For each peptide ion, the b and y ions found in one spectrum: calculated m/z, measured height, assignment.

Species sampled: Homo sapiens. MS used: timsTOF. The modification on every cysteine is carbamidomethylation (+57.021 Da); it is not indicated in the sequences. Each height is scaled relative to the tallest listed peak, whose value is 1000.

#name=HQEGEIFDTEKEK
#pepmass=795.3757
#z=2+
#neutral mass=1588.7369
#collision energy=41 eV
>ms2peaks
266.125 870 [b2],
276.155 1000 [y2],
395.167 610 [b3],
404.250 398 [y3],
452.189 390 [b4],
533.293 659 [y4],
581.231 634 [b5],
634.341 911 [y5],
694.315 780 [b6],
749.368 610 [y6],
841.384 488 [b7],
896.436 423 [y7],
956.411 512 [b8],
1009.520 374 [y8],
1057.458 317 [b9],
1138.563 683 [y9],
1186.501 521 [b10],
1195.584 471 [y10],
1324.627 260 [y11],
1452.685 228 [y12]
END

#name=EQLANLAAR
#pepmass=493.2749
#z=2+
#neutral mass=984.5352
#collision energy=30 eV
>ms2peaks
258.108 491 [b2],
371.193 335 [b3],
442.230 780 [b4],
544.320 751 [y5],
556.273 572 [b5],
615.357 815 [y6],
669.357 335 [b6],
728.441 1000 [y7],
856.500 503 [y8]
END

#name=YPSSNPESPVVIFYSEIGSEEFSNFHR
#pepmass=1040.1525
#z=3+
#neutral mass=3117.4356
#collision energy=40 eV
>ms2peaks
549.230 755 [b5],
775.326 667 [b7],
924.913 1000 [y15++],
936.432 733 [y7],
1065.475 456 [y8],
1129.050 456 [y19++],
1209.528 822 [y10]
END

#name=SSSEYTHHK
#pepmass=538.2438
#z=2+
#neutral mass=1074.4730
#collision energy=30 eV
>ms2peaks
284.172 832 [y2],
391.146 832 [b4],
522.278 1000 [y4],
685.342 101 [y5],
814.384 483 [y6]
END